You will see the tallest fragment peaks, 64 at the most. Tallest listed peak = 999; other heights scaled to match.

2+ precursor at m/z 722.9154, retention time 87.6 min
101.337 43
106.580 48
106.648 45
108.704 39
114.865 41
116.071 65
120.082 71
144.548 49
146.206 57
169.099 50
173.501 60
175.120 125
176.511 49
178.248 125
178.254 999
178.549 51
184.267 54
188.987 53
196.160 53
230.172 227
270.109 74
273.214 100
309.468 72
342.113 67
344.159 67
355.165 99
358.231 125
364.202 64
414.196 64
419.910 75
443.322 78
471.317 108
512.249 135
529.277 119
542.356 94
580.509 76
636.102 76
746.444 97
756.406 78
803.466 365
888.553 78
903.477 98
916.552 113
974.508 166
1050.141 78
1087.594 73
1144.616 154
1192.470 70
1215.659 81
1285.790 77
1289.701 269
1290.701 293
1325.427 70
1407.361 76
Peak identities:
120.082 F immonium
175.120 y1
230.172 cleaved tag
273.214 a1
344.159 y3-NH3
355.165 int. PAGQ(+0.98)
358.231 b2
443.322 a3
471.317 b3
512.249 y5-NH3
529.277 y5
542.356 b4
746.444 b6
756.406 y8
803.466 b7
888.553 a8
903.477 y9
916.552 b8
974.508 y10
1087.594 y11
1144.616 y12
Interpretation: (+229.16)-AGLAFGGIPAGQ(+0.98)R (probable)
Calculated monoisotopic mass: 1443.8037 Da
Matched intensity: 43%
Cleavages seen: 9 of 12
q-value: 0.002
Protein match: CO-methylating acetyl-CoA synthase (Dhaf_2797, B8FXA2)
Position in protein: 222-234
Taxon: Desulfitobacterium hafniense
Neutral mass: 1443.816 Da

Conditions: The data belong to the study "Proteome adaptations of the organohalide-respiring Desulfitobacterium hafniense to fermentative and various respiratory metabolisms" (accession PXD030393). The sample is from Desulfitobacterium hafniense DCB-2. Experimental condition: strain: DCB-2; material: cells; extract: OFF-Gel peptide fraction; fraction: 08. The proteins were cleaved with trypsin. Fragmentation was carried out by HCD, with Orbitrap Fusion Lumos as the instrument.